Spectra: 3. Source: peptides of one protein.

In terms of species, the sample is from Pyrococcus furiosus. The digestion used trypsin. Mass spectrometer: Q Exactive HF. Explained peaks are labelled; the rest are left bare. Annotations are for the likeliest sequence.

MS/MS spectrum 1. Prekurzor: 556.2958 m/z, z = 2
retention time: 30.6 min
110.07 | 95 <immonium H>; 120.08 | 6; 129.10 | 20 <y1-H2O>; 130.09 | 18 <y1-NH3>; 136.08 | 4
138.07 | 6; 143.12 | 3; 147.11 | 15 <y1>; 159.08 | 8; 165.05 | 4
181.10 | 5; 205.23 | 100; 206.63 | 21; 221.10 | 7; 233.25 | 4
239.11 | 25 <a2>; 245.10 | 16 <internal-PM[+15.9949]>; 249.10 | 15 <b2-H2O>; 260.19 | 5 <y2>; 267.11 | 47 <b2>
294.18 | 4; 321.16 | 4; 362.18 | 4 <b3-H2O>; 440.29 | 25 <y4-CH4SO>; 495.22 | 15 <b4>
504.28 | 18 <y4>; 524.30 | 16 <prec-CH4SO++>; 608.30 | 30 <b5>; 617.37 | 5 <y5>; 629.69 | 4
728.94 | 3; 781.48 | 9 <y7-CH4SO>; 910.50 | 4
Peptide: HEIDLPM[+15.9949]LK
Certainty: 99%
Competing matches: none in contention

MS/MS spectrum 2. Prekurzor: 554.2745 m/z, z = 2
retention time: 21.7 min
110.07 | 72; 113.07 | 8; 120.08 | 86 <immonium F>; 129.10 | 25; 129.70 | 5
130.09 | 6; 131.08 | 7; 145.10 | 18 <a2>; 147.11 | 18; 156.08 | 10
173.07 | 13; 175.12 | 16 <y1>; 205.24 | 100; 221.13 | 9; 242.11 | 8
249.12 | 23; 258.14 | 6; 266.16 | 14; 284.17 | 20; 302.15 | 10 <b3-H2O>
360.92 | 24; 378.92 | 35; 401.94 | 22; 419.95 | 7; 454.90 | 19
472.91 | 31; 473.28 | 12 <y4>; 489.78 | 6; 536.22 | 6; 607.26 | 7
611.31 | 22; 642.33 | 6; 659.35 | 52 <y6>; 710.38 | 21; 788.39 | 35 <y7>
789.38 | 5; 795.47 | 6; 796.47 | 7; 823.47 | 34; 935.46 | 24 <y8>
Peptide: ATFEGEQGIR
Certainty: 99%
Competing matches: none in contention

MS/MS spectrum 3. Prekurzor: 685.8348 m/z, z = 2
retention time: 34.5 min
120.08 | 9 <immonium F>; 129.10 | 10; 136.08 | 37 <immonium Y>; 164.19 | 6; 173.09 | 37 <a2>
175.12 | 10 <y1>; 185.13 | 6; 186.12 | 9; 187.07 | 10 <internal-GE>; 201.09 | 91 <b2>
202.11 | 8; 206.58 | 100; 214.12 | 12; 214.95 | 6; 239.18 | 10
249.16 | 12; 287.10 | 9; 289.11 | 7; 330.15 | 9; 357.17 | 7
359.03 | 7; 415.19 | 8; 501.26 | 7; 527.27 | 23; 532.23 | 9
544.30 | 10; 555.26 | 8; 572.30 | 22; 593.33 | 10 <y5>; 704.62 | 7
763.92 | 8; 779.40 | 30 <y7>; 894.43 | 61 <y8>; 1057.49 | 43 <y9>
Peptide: AEIYDGELTFGR
Certainty: 99%
Competing matches: none in contention

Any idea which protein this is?
Oxidative cyclase (PF0041, Q8U4N9).

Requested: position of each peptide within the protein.
ATFEGEQGIR (52-61), HEIDLPMLK (453-461), AEIYDGELTFGR (475-486).

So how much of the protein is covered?
They account for 31 of the protein's 580 residues (5%).